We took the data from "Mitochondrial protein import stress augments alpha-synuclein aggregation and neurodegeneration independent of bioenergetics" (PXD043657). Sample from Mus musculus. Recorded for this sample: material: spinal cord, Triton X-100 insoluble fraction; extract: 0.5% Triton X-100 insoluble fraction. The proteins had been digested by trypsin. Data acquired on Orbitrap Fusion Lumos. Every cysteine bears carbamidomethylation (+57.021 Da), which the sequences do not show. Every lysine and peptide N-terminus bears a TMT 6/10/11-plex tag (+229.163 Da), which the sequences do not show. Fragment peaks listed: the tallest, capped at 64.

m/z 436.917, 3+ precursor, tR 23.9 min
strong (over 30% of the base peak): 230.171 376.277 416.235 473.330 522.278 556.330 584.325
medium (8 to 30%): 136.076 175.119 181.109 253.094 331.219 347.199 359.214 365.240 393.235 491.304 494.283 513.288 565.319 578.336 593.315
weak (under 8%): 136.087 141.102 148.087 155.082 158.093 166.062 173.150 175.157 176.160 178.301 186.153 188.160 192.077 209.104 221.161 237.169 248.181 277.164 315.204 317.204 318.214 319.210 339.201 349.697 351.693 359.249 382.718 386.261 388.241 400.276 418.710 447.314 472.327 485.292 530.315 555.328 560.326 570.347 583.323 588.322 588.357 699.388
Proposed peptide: EGPAHDPK
Confidence in the match: confident, 99%
PTMs: only the fixed ones | Formula: C52[13C]8H95N13[15N]2O17 | Matched intensity: 68% | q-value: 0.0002 | Stretches of unproven order: none
Marked peaks:
m/z 376.277: y1
m/z 473.330: y2
m/z 237.169: y2 2+
m/z 588.357: y3
m/z 359.214: b1
m/z 416.235: b2
m/z 513.288: b3
m/z 584.325: b4
m/z 418.710: b6 2+
m/z 359.249: y1-NH3
m/z 570.347: y3-H2O
m/z 331.219: a1
m/z 388.241: a2
m/z 485.292: a3
m/z 556.330: a4
m/z 155.082: int(GP)
m/z 181.109: int(AH-CO)
m/z 209.104: int(AH)
m/z 253.094: int(HD)
m/z 230.171: intact tag